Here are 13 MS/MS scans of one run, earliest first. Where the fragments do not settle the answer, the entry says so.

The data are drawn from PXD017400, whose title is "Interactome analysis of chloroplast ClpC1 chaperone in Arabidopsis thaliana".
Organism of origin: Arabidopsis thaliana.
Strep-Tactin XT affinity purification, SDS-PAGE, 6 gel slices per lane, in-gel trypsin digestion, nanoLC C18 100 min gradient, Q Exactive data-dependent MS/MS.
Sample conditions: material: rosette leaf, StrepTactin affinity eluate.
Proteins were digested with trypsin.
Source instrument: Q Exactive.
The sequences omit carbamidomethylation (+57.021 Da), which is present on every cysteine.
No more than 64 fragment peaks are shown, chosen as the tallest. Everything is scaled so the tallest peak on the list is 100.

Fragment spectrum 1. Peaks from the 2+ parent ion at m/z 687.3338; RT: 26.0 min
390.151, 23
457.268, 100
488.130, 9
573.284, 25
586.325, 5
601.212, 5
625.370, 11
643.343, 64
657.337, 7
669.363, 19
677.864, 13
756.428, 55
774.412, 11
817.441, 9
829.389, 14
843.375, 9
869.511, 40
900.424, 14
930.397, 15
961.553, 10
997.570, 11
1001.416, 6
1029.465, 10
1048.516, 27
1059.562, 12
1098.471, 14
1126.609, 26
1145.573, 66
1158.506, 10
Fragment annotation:
457.268 → y_4
586.325 → y_5 +E
756.428 → y_7 +GL
869.511 → y_8 +L
Putative peptide: EMEDLGLEPNVK, 90%
Probably co-isolated: LTEEAGDYTAFR/2 at m/z 686.83, with y_5 657.337, y_7 829.389, y_8 900.424, y_9 1029.465, y_10 1158.506

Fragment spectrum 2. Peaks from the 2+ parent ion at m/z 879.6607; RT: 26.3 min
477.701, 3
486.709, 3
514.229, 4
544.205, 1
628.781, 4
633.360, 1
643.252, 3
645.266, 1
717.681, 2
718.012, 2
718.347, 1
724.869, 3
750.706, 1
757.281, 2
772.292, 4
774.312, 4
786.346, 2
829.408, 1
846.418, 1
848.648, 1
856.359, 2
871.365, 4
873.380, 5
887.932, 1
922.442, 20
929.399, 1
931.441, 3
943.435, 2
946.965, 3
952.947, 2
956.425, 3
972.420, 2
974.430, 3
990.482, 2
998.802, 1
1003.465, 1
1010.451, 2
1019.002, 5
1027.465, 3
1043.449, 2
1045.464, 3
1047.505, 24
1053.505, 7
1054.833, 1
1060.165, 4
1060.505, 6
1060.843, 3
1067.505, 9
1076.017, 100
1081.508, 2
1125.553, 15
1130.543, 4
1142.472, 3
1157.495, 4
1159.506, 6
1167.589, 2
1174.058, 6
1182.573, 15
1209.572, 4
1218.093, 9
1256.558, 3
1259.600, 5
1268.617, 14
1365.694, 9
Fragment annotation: -
Putative peptide: no reliable match

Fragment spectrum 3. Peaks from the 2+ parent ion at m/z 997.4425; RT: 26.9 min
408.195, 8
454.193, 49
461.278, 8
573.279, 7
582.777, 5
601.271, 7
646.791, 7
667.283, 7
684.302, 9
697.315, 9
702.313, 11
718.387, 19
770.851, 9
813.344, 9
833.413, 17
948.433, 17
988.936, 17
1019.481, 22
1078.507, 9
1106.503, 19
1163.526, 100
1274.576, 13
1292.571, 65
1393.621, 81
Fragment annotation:
461.278 → y_4
718.387 → y_6 +EQ
833.413 → y_7 +D
948.433 → y_8 +D
1019.481 → y_9 +A
1106.503 → y_10 +S
1163.526 → y_11 +G
1292.571 → y_12 +E
646.791 → y_12^2
1393.621 → y_13 +T
697.315 → y_13^2
770.851 → y_14^2 +F
454.193 → b_4
601.271 → b_5 +F
702.313 → b_6 +T
1274.576 → y_12-H2O
684.302 → b_6-H2O
813.344 → b_7-H2O
988.936 → prec-NH3^2
Putative peptide: (pyro)-QLNDFTEGSADDEQSAKR, 99%

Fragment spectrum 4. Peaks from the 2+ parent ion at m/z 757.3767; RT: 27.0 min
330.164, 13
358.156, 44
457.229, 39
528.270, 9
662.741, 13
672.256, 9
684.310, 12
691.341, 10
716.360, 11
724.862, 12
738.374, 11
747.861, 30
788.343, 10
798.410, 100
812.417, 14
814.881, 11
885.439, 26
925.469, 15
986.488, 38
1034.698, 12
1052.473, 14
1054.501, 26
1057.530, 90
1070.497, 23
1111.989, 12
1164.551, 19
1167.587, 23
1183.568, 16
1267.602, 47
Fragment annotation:
798.410 → y_8
885.439 → y_9 +S
986.488 → y_10 +T
1057.530 → y_11 +A
358.156 → b_3 +(ac)-SDL
457.229 → b_4 +V
528.270 → b_5 +A
716.360 → b_7 +TS
330.164 → a_3
Putative peptide: (ac)-SDLVATSPSPSSAPR, 90%

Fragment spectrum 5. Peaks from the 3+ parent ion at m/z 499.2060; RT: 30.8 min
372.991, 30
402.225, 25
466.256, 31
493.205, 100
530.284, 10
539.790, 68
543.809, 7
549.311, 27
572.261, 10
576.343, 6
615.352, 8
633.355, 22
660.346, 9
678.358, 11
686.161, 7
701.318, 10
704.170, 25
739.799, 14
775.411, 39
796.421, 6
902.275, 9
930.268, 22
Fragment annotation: -
Putative peptide: no reliable match

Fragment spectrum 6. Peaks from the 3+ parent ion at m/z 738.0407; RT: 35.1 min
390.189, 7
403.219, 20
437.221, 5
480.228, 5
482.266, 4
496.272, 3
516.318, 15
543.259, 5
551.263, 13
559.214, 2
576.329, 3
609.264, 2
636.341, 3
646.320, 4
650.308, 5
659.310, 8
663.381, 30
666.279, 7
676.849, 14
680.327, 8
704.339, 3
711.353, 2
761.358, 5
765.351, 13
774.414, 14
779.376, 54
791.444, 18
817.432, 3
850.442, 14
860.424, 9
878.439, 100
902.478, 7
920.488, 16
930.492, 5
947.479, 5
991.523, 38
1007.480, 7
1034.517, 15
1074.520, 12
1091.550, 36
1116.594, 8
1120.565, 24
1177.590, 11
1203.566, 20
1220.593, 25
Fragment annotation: -
Putative peptide: unassigned

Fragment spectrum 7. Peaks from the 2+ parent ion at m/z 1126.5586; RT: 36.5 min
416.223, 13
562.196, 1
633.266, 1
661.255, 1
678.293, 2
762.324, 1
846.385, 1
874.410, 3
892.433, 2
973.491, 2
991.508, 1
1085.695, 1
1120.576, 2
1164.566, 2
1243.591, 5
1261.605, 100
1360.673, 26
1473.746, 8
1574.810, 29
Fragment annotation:
416.223 → y_4
1164.566 → y_12
1261.605 → y_13 +P
1360.673 → y_14 +V
1473.746 → y_15 +L
1574.810 → y_16 +T
678.293 → b_6
892.433 → b_8 +TL
991.508 → b_9 +V
1243.591 → y_13-H2O
562.196 → b_5-NH3
661.255 → b_6-NH3
762.324 → b_7-NH3
874.410 → b_8-H2O
973.491 → b_9-H2O
Putative peptide: FMDANVTLVPSITSSSADPSGR, 90%

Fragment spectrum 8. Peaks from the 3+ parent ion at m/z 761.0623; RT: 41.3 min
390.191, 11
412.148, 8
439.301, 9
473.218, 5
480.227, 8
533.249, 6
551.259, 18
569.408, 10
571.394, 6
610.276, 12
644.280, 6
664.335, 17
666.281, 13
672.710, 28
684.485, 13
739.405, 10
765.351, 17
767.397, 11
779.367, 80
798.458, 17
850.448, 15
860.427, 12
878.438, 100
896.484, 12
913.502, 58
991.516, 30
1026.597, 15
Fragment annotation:
779.367 → y_7
390.191 → y_7^2
878.438 → y_8 +V
991.516 → y_9 +I
896.484 → b_8
860.427 → y_8-H2O
Putative peptide: RITNSPVQSSYGIVM(ox)AADSIR, 60%

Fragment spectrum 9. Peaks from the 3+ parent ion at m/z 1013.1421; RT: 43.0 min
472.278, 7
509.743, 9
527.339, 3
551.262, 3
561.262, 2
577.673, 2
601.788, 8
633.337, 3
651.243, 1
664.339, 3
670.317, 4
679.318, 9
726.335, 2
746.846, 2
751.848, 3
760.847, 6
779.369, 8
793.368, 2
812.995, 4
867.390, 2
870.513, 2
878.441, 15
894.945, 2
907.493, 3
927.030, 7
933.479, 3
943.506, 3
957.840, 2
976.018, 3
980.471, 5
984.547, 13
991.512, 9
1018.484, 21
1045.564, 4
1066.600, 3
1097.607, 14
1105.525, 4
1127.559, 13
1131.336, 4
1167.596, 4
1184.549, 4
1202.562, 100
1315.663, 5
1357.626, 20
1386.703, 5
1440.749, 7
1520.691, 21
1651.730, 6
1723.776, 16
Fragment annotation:
679.318 → y_7
793.368 → y_8 +N
1018.484 → y_10 +PQ
509.743 → y_10^2
1105.525 → y_11 +S
1202.562 → y_12 +P
601.788 → y_12^2
1315.663 → y_13 +L
1386.703 → y_14 +A
867.390 → b_8
980.471 → b_9 +L
1127.559 → b_10 +F
1357.626 → b_12 +TE
1520.691 → b_13 +Y
760.847 → b_13^2
1651.730 → b_14 +M
561.262 → y_6-NH3
1184.549 → y_12-H2O
670.317 → b_12-H2O^2
751.848 → b_13-H2O^2
Putative peptide: TVDDGIHELFTEYMALPSPQNTTSEGGK, 90%

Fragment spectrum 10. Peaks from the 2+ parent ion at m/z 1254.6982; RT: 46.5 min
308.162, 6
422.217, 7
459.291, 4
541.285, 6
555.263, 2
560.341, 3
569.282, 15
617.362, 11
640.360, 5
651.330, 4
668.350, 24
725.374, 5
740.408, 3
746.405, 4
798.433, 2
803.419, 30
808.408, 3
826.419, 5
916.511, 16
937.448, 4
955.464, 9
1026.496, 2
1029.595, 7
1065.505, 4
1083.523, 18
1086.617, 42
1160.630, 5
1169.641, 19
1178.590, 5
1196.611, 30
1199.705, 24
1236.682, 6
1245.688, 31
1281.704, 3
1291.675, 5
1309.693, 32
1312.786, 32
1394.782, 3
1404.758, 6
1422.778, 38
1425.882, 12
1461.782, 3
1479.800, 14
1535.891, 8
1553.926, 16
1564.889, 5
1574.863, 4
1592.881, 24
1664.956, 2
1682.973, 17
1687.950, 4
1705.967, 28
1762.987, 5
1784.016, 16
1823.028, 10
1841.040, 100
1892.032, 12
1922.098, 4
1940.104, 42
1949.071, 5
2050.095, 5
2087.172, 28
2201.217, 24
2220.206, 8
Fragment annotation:
459.291 → y_5
560.341 → y_6 +T
617.362 → y_7 +G
746.405 → y_8 +E
803.419 → y_9 +G
916.511 → y_10 +I
1029.595 → y_11 +L
1086.617 → y_12 +G
1199.705 → y_13 +L
1312.786 → y_14 +L
1553.926 → y_16 +QI
1682.973 → y_17 +E
1784.016 → y_18 +T
1841.040 → y_19 +G
1940.104 → y_20 +V
2087.172 → y_21 +F
2201.217 → y_22 +N
1169.641 → y_23^2 +H
422.217 → b_4
569.282 → b_5 +F
668.350 → b_6 +V
725.374 → b_7 +G
826.419 → b_8 +T
955.464 → b_9 +E
1083.523 → b_10 +Q
1196.611 → b_11 +I
1309.693 → b_12 +L
1422.778 → b_13 +L
1479.800 → b_14 +G
740.408 → b_14^2
1592.881 → b_15 +L
1705.967 → b_16 +I
1762.987 → b_17 +G
1892.032 → b_18 +E
2050.095 → b_20 +GT
2220.206 → b_22 +GI
1664.956 → y_17-H2O
1823.028 → y_19-H2O
1922.098 → y_20-H2O
1160.630 → y_23-H2O^2
651.330 → b_6-NH3
808.408 → b_8-H2O
937.448 → b_9-H2O
1065.505 → b_10-H2O
1178.590 → b_11-H2O
1291.675 → b_12-H2O
1404.758 → b_13-H2O
1461.782 → b_14-H2O
1574.863 → b_15-H2O
1687.950 → b_16-H2O
541.285 → a_5
640.360 → a_6
1281.704 → a_12
1394.782 → a_13
1564.889 → a_15
1245.688 → prec-H2O^2
Putative peptide: LGHNFVGTEQILLGLIGEGTGIAAK, 99%

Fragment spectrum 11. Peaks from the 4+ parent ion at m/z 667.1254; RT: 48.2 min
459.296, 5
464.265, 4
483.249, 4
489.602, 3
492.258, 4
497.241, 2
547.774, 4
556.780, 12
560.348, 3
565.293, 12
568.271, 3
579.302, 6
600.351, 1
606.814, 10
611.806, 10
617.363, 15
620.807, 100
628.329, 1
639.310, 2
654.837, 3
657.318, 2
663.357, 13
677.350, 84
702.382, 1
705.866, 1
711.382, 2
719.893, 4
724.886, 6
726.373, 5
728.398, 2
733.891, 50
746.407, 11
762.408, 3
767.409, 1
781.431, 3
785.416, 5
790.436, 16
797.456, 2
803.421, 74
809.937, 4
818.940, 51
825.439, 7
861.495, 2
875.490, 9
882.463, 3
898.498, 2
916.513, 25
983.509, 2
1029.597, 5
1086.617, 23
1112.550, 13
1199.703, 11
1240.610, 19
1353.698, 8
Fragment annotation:
459.296 → y_5
560.348 → y_6 +T
617.363 → y_7 +G
746.407 → y_8 +E
803.421 → y_9 +G
916.513 → y_10 +I
1029.597 → y_11 +L
1086.617 → y_12 +G
1199.703 → y_13 +L
600.351 → y_13^2
464.265 → b_4
702.382 → b_20^3
728.398 → y_8-H2O
785.416 → y_9-H2O
898.498 → y_10-H2O
483.249 → b_9-NH3^2
547.774 → b_10-NH3^2
611.806 → b_11-NH3^2
724.886 → b_13-NH3^2
781.431 → b_14-NH3^2
809.937 → b_15-NH3^2
Putative peptide: RLGHNFVGTEQILLGLIGEGTGIAAK picked at isotope +1, 90%

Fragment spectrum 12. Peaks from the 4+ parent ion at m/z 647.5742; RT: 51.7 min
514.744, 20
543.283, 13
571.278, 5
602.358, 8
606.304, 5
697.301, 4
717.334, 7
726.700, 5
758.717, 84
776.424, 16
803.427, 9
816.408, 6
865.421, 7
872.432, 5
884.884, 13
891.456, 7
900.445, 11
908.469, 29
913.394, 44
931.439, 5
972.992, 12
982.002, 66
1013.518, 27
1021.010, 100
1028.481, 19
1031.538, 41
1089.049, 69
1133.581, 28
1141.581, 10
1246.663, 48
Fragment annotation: -
Putative peptide: no reliable match

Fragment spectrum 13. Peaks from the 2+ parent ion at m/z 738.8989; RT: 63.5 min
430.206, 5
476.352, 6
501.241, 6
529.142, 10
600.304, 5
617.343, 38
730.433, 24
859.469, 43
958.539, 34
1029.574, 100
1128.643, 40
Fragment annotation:
617.343 → y_5
730.433 → y_6 +I
859.469 → y_7 +E
958.539 → y_8 +V
1029.574 → y_9 +A
1128.643 → y_10 +V
430.206 → b_5-H2O
Putative peptide: GSGFVAVEIPFTPR, 90%